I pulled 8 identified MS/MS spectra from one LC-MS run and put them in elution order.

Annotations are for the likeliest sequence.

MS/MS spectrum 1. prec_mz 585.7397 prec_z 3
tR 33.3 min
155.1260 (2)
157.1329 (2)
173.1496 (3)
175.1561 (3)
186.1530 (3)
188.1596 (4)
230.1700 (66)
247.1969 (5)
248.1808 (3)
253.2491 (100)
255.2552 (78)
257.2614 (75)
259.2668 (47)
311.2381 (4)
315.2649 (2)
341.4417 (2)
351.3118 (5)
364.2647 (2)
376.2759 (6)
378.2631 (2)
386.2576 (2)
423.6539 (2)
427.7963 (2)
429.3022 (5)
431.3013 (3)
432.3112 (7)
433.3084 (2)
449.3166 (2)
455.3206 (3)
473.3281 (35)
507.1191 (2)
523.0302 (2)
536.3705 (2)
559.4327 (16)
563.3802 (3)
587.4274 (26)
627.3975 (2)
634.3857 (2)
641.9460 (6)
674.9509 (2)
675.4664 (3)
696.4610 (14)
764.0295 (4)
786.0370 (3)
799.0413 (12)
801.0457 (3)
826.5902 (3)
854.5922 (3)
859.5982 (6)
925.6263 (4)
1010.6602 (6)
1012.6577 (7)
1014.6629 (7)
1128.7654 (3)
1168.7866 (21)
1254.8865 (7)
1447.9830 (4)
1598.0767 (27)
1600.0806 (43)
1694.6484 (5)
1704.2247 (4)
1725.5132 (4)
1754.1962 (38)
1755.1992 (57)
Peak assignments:
- 230.1700: whole tag
- 376.2759: y(1)
- 378.2631: b(3)++
- 427.7963: b(4)++
- 455.3206: y(2)-H2O
- 473.3281: y(2)
- 536.3705: y(6)++
- 559.4327: a(1)
- 587.4274: b(1)
- 641.9460: b(6)++
- 826.5902: a(4)
- 854.5922: b(4)
- 925.6263: b(5)
- 1168.7866: y(7)
- 1755.1992: parent
Putative peptide: (tmt)-K(tmt)PAVAK(tmt)PK(tmt) (near certain, 99%)

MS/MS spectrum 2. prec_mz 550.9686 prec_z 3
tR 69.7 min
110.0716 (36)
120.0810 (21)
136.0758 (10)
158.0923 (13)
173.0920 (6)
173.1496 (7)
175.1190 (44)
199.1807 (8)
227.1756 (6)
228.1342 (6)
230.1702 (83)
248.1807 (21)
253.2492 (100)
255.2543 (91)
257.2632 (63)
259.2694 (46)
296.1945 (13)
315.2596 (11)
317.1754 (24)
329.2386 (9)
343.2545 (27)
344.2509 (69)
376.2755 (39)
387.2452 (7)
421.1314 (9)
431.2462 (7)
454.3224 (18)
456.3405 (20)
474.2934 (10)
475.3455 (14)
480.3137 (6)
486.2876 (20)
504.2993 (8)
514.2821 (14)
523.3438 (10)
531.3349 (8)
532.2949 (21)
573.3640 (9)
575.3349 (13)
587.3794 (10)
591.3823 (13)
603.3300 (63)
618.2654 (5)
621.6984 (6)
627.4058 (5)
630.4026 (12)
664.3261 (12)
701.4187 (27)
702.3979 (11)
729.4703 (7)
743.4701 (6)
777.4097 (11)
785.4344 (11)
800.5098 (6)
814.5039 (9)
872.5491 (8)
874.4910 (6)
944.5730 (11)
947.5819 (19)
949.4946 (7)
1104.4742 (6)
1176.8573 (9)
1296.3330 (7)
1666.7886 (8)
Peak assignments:
- 158.0923: y(1)-NH3
- 175.1190: y(1)
- 230.1702: whole tag
- 421.1314: y(3)-NH3
- 431.2462: b(3)
- 504.2993: a(4)
- 514.2821: b(4)-H2O
- 532.2949: b(4)
- 575.3349: a(5)
- 603.3300: b(5)
- 664.3261: y(5)
- 702.3979: b(6)
- 777.4097: y(6)
- 785.4344: b(7)-H2O
- 874.4910: b(8)
- 949.4946: y(8)
Putative peptide: [+229.1629]-GGSTAVTAILINC[+45.9877]R (very likely, 90%)

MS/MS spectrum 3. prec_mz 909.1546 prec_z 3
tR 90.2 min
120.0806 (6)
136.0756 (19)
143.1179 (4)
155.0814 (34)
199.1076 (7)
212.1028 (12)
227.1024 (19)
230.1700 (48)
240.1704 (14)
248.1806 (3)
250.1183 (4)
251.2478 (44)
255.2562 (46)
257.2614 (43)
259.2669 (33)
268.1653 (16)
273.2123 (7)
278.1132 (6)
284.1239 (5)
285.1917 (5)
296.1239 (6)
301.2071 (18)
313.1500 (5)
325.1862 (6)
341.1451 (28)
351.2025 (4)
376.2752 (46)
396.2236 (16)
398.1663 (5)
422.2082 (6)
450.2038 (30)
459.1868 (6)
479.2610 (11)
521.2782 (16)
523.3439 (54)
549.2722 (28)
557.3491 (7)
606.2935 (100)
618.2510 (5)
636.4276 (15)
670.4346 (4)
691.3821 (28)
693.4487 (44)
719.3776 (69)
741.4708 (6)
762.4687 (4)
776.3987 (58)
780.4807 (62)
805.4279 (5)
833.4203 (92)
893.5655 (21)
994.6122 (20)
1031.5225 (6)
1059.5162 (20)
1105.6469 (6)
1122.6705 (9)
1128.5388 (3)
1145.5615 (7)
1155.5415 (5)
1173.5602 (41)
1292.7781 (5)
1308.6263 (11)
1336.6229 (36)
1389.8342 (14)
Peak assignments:
- 120.0806: imm(F)
- 136.0756: imm(Y)
- 155.0814: GP internal
- 199.1076: PE-CO internal
- 212.1028: GGP internal
- 227.1024: PE internal
- 230.1700: whole tag
- 250.1183: NY-CO internal
- 268.1653: PGI internal
- 273.2123: a(1)
- 278.1132: NY internal
- 284.1239: GPE internal
- 301.2071: b(1)
- 325.1862: IGGP internal
- 341.1451: PEN internal
- 376.2752: y(1)
- 396.2236: PGIQ internal
- 398.1663: GPEN internal
- 422.2082: a(2)
- 450.2038: b(2)
- 521.2782: a(3)
- 523.3439: y(2)
- 549.2722: b(3)
- 606.2935: b(4)
- 636.4276: y(3)
- 691.3821: a(5)
- 693.4487: y(4)
- 719.3776: b(5)
- 762.4687: y(5)-H2O
- 776.3987: b(6)
- 780.4807: y(5)
- 805.4279: a(7)
- 833.4203: b(7)
- 893.5655: y(6)
- 994.6122: y(7)
- 1031.5225: a(9)
- 1059.5162: b(9)
- 1105.6469: y(8)-NH3
- 1122.6705: y(8)
- 1145.5615: a(10)
- 1155.5415: b(10)-H2O
- 1173.5602: b(10)
- 1292.7781: y(10)
- 1308.6263: a(11)
- 1336.6229: b(11)
- 1389.8342: y(11)
Putative peptide: [+229.1629]-AC[+45.9877]VGIGGPENYPGIQTLSGLFK[+229.1629] (very likely, 90%)

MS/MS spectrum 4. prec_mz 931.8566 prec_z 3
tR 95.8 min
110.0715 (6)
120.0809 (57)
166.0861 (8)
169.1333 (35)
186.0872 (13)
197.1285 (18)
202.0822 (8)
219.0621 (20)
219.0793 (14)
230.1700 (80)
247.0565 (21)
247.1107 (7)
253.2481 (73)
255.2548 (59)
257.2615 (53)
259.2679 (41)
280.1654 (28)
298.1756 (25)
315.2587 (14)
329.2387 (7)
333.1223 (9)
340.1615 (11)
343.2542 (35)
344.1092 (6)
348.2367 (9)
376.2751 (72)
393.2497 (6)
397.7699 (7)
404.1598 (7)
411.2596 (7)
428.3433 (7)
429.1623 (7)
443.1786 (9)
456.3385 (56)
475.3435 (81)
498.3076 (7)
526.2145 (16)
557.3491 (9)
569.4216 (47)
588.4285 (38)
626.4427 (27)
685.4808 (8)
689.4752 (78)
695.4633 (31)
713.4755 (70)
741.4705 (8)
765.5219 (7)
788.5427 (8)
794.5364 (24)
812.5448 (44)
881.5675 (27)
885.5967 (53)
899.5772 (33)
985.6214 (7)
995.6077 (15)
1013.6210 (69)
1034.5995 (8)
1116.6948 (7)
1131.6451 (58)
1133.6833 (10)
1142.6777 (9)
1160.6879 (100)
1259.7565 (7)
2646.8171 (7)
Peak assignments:
- 120.0809: imm(F)
- 169.1333: PV-CO internal
- 186.0872: AN internal
- 197.1285: PV internal
- 202.0822: SN internal
- 219.0621: PC[+45.9877]-CO internal
- 219.0793: M[+15.9949]A internal
- 230.1700: whole tag
- 247.0565: PC[+45.9877] internal
- 247.1107: VM[+15.9949] internal
- 280.1654: PVT-H2O internal
- 298.1756: PVT internal
- 315.2587: a(1)
- 333.1223: M[+15.9949]AN internal
- 343.2542: b(1)
- 344.1092: PC[+45.9877]P internal
- 376.2751: y(1)
- 404.1598: M[+15.9949]ANA internal
- 411.2596: PVTI internal
- 428.3433: a(2)
- 443.1786: PC[+45.9877]PV internal
- 456.3385: b(2)
- 475.3435: y(2)
- 569.4216: b(3)
- 588.4285: y(3)
- 626.4427: b(4)
- 685.4808: a(5)
- 689.4752: y(4)
- 695.4633: b(5)-H2O
- 713.4755: b(5)
- 788.5427: y(5)
- 794.5364: b(6)-H2O
- 812.5448: b(6)
- 881.5675: b(7)-H2O
- 885.5967: y(6)
- 899.5772: b(7)
- 985.6214: a(8)
- 995.6077: b(8)-H2O
- 1013.6210: b(8)
- 1034.5995: y(7)
- 1131.6451: y(8)
- 1142.6777: b(9)-H2O
- 1160.6879: b(9)
- 1259.7565: b(10)
Putative peptide: [+229.1629]-ILLGSVSNFVM[+15.9949]ANAPC[+45.9877]PVTIVK[+229.1629] (very likely, 90%)

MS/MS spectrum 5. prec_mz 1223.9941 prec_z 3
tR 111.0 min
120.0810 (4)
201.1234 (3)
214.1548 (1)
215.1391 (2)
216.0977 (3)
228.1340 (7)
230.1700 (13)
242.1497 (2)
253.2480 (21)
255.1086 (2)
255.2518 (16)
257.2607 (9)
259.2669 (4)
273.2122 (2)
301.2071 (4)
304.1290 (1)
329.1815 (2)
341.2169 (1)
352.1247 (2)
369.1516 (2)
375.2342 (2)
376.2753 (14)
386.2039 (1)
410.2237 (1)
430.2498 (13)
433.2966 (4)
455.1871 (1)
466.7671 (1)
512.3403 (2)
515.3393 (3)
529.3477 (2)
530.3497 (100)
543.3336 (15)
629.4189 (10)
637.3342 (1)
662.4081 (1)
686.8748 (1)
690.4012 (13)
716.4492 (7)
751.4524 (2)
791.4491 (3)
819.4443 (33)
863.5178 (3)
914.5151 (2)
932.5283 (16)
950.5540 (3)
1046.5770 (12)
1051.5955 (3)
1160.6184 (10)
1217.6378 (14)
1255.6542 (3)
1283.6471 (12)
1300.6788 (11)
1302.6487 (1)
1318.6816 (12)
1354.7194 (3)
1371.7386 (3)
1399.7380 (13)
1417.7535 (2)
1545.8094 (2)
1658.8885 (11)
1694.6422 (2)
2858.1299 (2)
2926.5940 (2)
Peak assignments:
- 120.0810: imm(F)
- 201.1234: TV internal
- 214.1548: QL-CO internal
- 215.1391: TI internal
- 216.0977: TN internal
- 228.1340: LN internal
- 230.1700: whole tag
- 242.1497: QL internal
- 273.2122: a(1)
- 301.2071: b(1)
- 329.1815: TVQ internal
- 341.2169: VQL internal
- 376.2753: y(1)
- 386.2039: GTVQ internal
- 430.2498: b(2)
- 433.2966: y(2)
- 512.3403: y(3)-H2O
- 515.3393: a(3)
- 530.3497: y(3)
- 543.3336: b(3)
- 629.4189: y(4)
- 662.4081: a(4)
- 690.4012: b(4)
- 716.4492: y(5)
- 791.4491: a(5)
- 819.4443: b(5)
- 863.5178: y(6)
- 914.5151: b(6)-H2O
- 932.5283: b(6)
- 950.5540: y(7)
- 1046.5770: b(7)
- 1051.5955: y(8)
- 1160.6184: b(8)
- 1217.6378: b(9)
- 1300.6788: b(10)-H2O
- 1318.6816: b(10)
- 1399.7380: b(11)-H2O
- 1417.7535: b(11)
- 1545.8094: b(12)
- 1658.8885: b(13)
Putative peptide: [+229.1629]-AEIFELNNGTVQLLVTNLGC[+45.9877]TITSFSVPGK[+229.1629] (very likely, 90%)

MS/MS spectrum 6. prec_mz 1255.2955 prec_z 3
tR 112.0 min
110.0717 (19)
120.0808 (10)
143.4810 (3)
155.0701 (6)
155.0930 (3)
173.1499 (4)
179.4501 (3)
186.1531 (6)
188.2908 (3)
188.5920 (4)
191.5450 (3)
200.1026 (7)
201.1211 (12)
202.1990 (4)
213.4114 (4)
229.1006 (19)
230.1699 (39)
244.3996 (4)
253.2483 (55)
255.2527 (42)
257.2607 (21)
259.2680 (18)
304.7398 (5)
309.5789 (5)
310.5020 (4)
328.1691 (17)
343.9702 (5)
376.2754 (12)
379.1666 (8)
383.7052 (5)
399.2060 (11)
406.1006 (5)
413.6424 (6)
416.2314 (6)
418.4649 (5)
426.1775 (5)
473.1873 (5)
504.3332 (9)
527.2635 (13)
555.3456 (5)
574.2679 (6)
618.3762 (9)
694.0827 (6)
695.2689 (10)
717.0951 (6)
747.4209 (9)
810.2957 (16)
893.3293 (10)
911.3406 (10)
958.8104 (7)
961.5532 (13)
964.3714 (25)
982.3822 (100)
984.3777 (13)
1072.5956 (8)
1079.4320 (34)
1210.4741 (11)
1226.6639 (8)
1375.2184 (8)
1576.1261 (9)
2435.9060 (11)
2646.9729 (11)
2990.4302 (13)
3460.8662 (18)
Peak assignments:
- 110.0717: imm(H)
- 230.1699: whole tag
- 328.1691: PMV internal
- 376.2754: y(1)
- 379.1666: b(1)
- 399.2060: APMV internal
- 504.3332: y(2)
- 527.2635: PMVAQ internal
- 618.3762: y(3)
- 695.2689: b(4)
- 747.4209: y(4)
- 810.2957: b(5)
- 893.3293: b(6)-H2O
- 911.3406: b(6)
- 961.5532: y(6)
- 964.3714: b(7)-H2O
- 982.3822: b(7)
- 1079.4320: b(8)
- 1210.4741: b(9)
- 1226.6639: y(8)
Putative peptide: [+229.1629]-C[+45.9877]SNDDTAPMVAQLVTVIMMELHQTLENQK[+229.1629] (very likely, 90%)

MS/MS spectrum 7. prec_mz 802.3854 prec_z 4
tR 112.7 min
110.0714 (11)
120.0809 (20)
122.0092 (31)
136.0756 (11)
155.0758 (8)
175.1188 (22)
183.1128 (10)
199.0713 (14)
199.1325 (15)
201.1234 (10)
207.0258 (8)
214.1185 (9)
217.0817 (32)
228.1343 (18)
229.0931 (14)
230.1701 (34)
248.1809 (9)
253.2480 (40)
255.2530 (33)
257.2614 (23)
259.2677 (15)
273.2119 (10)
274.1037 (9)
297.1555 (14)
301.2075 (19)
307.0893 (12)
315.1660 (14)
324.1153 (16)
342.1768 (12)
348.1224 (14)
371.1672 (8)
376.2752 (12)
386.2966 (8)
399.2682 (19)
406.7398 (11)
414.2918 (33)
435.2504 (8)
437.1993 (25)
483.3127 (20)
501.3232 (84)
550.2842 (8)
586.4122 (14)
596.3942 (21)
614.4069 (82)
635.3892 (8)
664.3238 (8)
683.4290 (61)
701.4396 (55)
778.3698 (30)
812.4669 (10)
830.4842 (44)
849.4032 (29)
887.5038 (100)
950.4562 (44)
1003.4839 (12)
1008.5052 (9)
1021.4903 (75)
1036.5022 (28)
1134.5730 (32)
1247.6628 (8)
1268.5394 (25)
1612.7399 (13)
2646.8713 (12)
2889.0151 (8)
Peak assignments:
- 175.1188: y(1)
- 183.1128: LS-H2O internal
- 199.0713: SE-H2O internal
- 201.1234: LS internal
- 207.0258: GC[+45.9877] internal
- 214.1185: VN internal
- 217.0817: SE internal
- 228.1343: NL internal
- 229.0931: NN internal
- 230.1701: whole tag
- 273.2119: a(1)
- 274.1037: SEG internal
- 297.1555: TVN-H2O internal
- 301.2075: b(1)
- 307.0893: y(2)-NH3
- 315.1660: TVN internal
- 324.1153: y(2)
- 342.1768: NNI internal
- 348.1224: SEM internal
- 386.2966: a(2)
- 414.2918: b(2)
- 437.1993: y(3)
- 483.3127: b(3)-H2O
- 501.3232: b(3)
- 550.2842: y(4)
- 586.4122: a(4)
- 596.3942: b(4)-H2O
- 614.4069: b(4)
- 664.3238: y(5)
- 683.4290: b(5)-H2O
- 701.4396: b(5)
- 778.3698: y(6)
- 812.4669: b(6)-H2O
- 830.4842: b(6)
- 849.4032: y(7)
- 887.5038: b(7)
- 950.4562: y(8)
- 1003.4839: y(9)-H2O
- 1008.5052: a(8)
- 1021.4903: y(9)
- 1036.5022: b(8)
- 1134.5730: y(10)
- 1247.6628: y(11)
- 1268.5394: b(10)-H2O
- 1612.7399: b(13)
Putative peptide: [+229.1629]-ALSLSEGC[+45.9877]C[+45.9877]TVNLSEMLIATANNIIC[+45.9877]R (very likely, 90%)

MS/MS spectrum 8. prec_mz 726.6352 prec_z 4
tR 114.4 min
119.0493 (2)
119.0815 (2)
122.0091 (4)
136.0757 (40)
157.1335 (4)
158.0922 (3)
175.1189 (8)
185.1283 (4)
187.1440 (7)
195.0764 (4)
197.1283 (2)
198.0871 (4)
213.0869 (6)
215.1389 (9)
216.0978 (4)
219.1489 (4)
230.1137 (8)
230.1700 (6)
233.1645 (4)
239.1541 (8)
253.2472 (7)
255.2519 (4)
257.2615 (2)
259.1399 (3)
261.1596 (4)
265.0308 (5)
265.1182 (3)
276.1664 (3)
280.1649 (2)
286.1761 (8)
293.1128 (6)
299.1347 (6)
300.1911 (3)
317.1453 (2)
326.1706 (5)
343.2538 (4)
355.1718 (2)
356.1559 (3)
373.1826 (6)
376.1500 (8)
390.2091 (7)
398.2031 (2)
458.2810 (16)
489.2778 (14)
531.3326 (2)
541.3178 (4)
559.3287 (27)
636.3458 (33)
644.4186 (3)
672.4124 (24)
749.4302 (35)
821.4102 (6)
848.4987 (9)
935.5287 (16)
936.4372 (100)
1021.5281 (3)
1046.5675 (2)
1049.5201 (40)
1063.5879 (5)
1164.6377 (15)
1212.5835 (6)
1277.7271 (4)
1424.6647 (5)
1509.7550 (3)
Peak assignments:
- 136.0757: imm(Y)
- 157.1335: LA-CO internal
- 158.0922: y(1)-NH3
- 175.1189: y(1)
- 185.1283: LA internal
- 187.1440: TL-CO internal
- 197.1283: TL-H2O internal
- 198.0871: QS-H2O internal
- 215.1389: TL internal
- 216.0978: QS internal
- 230.1137: TQ internal
- 230.1700: whole tag
- 233.1645: IF-CO internal
- 259.1399: y(2)-NH3
- 261.1596: IF internal
- 265.0308: C[+45.9877]D internal
- 265.1182: YE-CO internal
- 276.1664: y(2)
- 286.1761: TLA internal
- 293.1128: YE internal
- 299.1347: TQS-H2O internal
- 300.1911: SVI internal
- 317.1453: TQS internal
- 343.2538: b(1)
- 373.1826: y(3)-NH3
- 390.2091: y(3)
- 458.2810: b(2)
- 489.2778: y(4)
- 531.3326: a(3)
- 541.3178: b(3)-H2O
- 559.3287: b(3)
- 636.3458: y(5)
- 644.4186: a(4)
- 672.4124: b(4)
- 749.4302: y(6)
- 821.4102: b(5)
- 848.4987: y(7)
- 935.5287: y(8)
- 936.4372: b(6)
- 1021.5281: a(7)
- 1046.5675: y(9)-NH3
- 1049.5201: b(7)
- 1063.5879: y(9)
- 1164.6377: y(10)
- 1212.5835: b(8)
- 1277.7271: y(11)
- 1424.6647: b(10)-H2O
Putative peptide: [+229.1629]-LDTLC[+45.9877]DLYETLAITQSVIFVNTR (very likely, 90%)

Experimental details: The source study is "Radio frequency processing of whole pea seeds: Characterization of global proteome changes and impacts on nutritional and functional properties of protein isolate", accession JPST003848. The biological source of the sample is Lathyrus oleraceus subsp. oleraceus. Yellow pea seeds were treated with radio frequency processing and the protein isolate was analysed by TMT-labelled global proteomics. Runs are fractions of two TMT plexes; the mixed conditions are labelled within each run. Experimental condition: material: seed protein isolate. The peptides result from digestion with trypsin. Recorded on Q Exactive.